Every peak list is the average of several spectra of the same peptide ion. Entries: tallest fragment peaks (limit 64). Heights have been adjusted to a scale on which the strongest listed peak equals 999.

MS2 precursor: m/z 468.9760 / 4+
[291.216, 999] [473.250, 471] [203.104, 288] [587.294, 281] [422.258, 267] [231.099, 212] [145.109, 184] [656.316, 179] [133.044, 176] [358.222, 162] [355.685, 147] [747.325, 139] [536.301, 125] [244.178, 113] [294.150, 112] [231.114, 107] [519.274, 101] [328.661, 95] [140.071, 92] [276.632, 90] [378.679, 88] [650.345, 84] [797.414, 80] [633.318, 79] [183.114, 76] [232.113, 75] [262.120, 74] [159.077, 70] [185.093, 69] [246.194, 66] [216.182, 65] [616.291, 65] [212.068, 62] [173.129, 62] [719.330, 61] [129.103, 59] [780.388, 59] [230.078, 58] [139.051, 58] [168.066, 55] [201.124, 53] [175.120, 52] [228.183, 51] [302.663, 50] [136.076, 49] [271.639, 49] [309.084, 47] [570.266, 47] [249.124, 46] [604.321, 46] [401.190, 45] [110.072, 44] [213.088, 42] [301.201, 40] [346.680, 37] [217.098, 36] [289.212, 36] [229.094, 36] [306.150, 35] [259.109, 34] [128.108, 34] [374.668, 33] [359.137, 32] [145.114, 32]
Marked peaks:
  291.22 y1
  422.26 y2
  536.30 y3
  650.35 y4
  797.41 y5
  244.18 b1
  358.22 b2
  473.25 b3
  587.29 b4
  747.33 b5
  519.27 y3-NH3
  633.32 y4-NH3
  780.39 y5-NH3
  570.27 b4-NH3
  216.18 a1
  719.33 a5
  173.13 internal VT-CO
  183.11 internal VT-H2O
  201.12 internal VT
  203.10 internal TE-CO
  213.09 internal TE-H2O
  229.09 internal NN
  230.08 internal ND
  231.10 internal TE
  262.12 internal FN
  133.04 C(cam) immonium
  145.11 whole tag
Sequences that fit:
#1 (itraq4)-VNDNC(cam)VTEFNNMK(itraq4), very strong
Molecular formula: C72[13C]6H125N21[15N]2O26S2
Share of listed intensity explained: 65%
Bond coverage: 10 of 12
Source protein: Cofilin/actin-depolymerizing factor homolog 1 (PFE0165w, Q8I467)
Protein's organism: Plasmodium falciparum

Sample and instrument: The sample under study is from Plasmodium falciparum. MS2 fragmentation method: HCD.